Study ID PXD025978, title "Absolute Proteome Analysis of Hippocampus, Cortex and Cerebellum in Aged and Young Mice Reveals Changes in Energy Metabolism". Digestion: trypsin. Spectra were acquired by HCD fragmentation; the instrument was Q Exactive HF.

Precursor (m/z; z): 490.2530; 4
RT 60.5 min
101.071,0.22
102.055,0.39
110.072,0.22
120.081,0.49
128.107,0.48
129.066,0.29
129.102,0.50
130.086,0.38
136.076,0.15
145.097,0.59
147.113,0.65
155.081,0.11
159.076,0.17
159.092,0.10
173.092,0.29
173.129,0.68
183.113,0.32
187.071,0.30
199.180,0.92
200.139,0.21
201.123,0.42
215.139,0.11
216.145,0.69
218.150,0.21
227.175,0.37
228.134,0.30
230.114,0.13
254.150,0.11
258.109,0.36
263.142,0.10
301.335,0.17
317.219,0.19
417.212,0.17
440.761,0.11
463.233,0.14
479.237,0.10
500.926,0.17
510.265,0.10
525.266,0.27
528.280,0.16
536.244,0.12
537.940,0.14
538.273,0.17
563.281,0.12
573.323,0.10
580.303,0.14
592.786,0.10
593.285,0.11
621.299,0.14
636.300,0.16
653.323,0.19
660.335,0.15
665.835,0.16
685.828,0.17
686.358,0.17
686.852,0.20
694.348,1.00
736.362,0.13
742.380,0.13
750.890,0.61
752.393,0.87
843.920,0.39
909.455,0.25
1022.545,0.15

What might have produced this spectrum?
VTAGELGGNHLAFRCDVAK
Confidence: 99%

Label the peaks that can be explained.
101.071,internal AG-CO
102.055,imm. E
110.072,imm. H
120.081,imm. F
129.066,internal AG
129.102,y1-H2O
130.086,y1-NH3
145.097,internal TA-CO
147.113,y1
155.081,internal TA-H2O
159.076,internal GE-CO
173.092,internal TA
173.129,a2
183.113,b2-H2O
187.071,internal GE
200.139,y2-H2O
201.123,b2
218.150,y2
228.134,internal LGG
230.114,internal TAG
254.150,b3-H2O
258.109,internal AGE
317.219,y3
463.233,y13+++
500.926,y14+++
525.266,b11++
580.303,y10++
665.835,y12++
685.828,y13-NH3++
694.348,y13++
742.380,y14-NH3++
750.890,y14++
843.920,y16++
909.455,y8
1022.545,y9

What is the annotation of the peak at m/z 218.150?
m/z 218.150 is y2: the last 2 residues (AK), charge 1+.

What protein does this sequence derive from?
3-oxoacyl-[acyl-carrier-protein] reductase (Cbr4, Q91VT4), residues 41 to 59.